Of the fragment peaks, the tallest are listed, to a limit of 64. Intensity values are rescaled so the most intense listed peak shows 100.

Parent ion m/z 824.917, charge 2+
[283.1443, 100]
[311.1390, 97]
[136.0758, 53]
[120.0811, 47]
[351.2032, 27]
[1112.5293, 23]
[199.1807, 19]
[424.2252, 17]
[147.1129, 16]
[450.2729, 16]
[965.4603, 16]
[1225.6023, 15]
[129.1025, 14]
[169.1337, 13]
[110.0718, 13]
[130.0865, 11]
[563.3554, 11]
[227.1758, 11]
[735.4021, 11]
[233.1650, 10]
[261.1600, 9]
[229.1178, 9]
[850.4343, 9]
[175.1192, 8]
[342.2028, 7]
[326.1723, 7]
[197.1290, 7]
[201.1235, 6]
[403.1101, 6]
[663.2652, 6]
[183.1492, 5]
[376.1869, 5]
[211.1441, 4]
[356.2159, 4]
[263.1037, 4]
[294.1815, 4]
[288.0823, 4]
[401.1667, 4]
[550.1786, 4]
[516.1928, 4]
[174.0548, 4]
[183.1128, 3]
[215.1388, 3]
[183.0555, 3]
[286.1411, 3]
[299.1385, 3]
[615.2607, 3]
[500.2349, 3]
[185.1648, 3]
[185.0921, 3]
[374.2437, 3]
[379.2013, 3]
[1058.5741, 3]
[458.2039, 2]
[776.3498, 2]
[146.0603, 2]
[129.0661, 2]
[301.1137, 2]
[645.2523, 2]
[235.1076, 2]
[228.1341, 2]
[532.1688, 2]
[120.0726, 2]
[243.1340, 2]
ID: YFILFDN[Deamidated]GDLVGFK (firm, 99%)
Calculated mass: 1647.8185 Da | Bonds covered: 11 of 13 | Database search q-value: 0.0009 | Neutral mass: 1647.819 Da | Order taken from the database: Y1-F2, G8-D9
Interpreted peaks: {"immonium F": 120.0811, "y1-H2O": 129.1025, "y1-NH3": 130.0865, "immonium Y": 136.0758, "y1": 147.1129, "IL-CO internal": 199.1807, "DL-CO internal": 201.1235, "IL internal": 227.1758, "DL internal": 229.1178, "FI-CO internal": 233.1650, "FD-CO internal": 235.1076, "FI internal": 261.1600, "FD internal": 263.1037, "a2": 283.1443, "GDL internal": 286.1411, "DN[Deamidated]G internal": 288.0823, "y2": 294.1815, "b2": 311.1390, "y3": 351.2032, "FIL internal": 374.2437, "LFD internal": 376.1869, "N[Deamidated]GDL internal": 401.1667, "DN[Deamidated]GD internal": 403.1101, "b3": 424.2252, "y4": 450.2729, "y5": 563.3554, "y7": 735.4021, "y8": 850.4343, "y9": 965.4603, "y10": 1112.5293, "y11": 1225.6023}

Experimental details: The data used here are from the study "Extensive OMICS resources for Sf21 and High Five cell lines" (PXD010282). Species in the dataset: Spodoptera frugiperda and Trichoplusia ni. Experimental condition: strain: Sf21; material: cells; extract: tryptic peptides, high pH reversed-phase prefractionated; method: MaxQuant Andromeda peak list, HCD FTMS. Protease for the digest: trypsin. Peaks come from MaxQuant's processed lists, in which most multiply charged fragments are given as 1+.